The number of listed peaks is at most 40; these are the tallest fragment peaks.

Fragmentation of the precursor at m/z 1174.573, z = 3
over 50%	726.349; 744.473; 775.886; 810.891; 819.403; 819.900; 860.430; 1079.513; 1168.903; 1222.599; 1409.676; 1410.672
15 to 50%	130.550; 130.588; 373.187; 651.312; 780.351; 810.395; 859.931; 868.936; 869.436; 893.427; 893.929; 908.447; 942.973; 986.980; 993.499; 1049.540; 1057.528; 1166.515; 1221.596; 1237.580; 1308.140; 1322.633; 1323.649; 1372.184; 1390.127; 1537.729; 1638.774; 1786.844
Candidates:
#1 IAEAEHEKGNPFQVSVFTGASTGDSCDGILSRAK (90%)
Elemental formula: C150H237N43O53S; Share of listed intensity explained: 76%; Cleavages seen: 16 of 33; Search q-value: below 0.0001; Source protein: Succinate CoA transferase (Amuc_0206, B2UMA1); Species: Akkermansia muciniphila; Observed mass: 3520.697 Da; Residues the ladder does not order: I1-H6, G9-N10, P11-F12, G19-A20, G23-D24, S25-D27, G28-K34
Ions assigned:
744.47,y7
1049.54,y10
1221.60,y12
1322.63,y13
1409.68,y14
1537.73,y16
1638.77,y17
819.90,y17(2+)
893.43,y18(2+)
942.97,y19(2+)
651.31,b6
780.35,b7
908.45,b8
1079.51,b10
1323.65,b12
726.35,b13(2+)
775.89,b14(2+)
819.40,b15(2+)
868.94,b16(2+)
810.40,b15-H2O(2+)
810.89,b15-NH3(2+)
859.93,b16-H2O(2+)
860.43,b16-NH3(2+)
1168.90,prec-NH3(3+)
373.19,internal PFQ
869.44,b16(2+)+i
893.93,y18(2+)+i
1410.67,y14+i

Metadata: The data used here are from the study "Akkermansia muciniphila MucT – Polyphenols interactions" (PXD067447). Sampled organism(s): Akkermansia muciniphila ATCC BAA-835. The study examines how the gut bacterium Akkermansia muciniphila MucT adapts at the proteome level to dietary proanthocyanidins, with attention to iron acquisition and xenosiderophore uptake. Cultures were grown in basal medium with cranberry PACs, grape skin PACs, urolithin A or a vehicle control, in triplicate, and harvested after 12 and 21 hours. Sample conditions: strain: MucT (ATCC BAA-835); material: cells; medium: basal medium; treatment: vehicle control; time: 21 h. The protease here was trypsin. The fragmentation method was HCD, and the measurements were made on Orbitrap Exploris 480.